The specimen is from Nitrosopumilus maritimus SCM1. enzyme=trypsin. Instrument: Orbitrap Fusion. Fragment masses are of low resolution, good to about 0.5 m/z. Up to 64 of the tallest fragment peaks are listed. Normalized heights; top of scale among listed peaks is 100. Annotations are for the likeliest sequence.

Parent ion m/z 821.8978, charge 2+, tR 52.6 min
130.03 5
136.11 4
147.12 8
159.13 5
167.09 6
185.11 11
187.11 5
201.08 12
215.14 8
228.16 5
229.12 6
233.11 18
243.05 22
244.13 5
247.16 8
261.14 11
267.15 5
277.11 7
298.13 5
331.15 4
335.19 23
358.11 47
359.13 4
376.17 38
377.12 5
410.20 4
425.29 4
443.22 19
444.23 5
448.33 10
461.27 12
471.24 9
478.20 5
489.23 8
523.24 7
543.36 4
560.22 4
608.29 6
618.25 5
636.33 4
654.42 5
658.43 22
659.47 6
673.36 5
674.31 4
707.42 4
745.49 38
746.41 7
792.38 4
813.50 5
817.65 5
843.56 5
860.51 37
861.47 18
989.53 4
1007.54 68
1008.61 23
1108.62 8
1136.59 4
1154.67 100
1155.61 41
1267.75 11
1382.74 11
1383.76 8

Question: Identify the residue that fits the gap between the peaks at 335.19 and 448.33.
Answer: The step is 113.14; leucine or isoleucine (L/I) has residue mass 113.08 and matches it.

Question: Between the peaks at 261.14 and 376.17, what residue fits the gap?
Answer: gap=115.03; residue=aspartate (D); residue mass=115.03

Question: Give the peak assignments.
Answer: 147.12 (y1) | 335.19 (y3) | 448.33 (y4) | 658.43 (y6) | 745.49 (y7) | 860.51 (y8) | 1007.54 (y9) | 1154.67 (y10) | 1267.75 (y11) | 1382.74 (y12) | 261.14 (b2) | 376.17 (b3) | 489.23 (b4) | 636.33 (b5) | 543.36 (y5-H2O) | 843.56 (y8-NH3) | 989.53 (y9-H2O) | 1136.59 (y10-H2O) | 243.05 (b2-H2O) | 358.11 (b3-H2O) | 471.24 (b4-H2O) | 618.25 (b5-H2O) | 233.11 (a2) | 461.27 (a4) | 608.29 (a5) | 377.12 (b3 iso1) | 659.47 (y6 iso1) | 746.41 (y7 iso1) | 861.47 (y8 iso1) | 1008.61 (y9 iso1) | 1155.61 (y10 iso1) | 1383.76 (y12 iso1)

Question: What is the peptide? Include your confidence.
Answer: {"EMDIFFDSPLIGMK": "99%"}

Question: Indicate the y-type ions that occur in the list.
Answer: y1, y3, y4, y6, y7, y8, y9, y10, y11 and y12.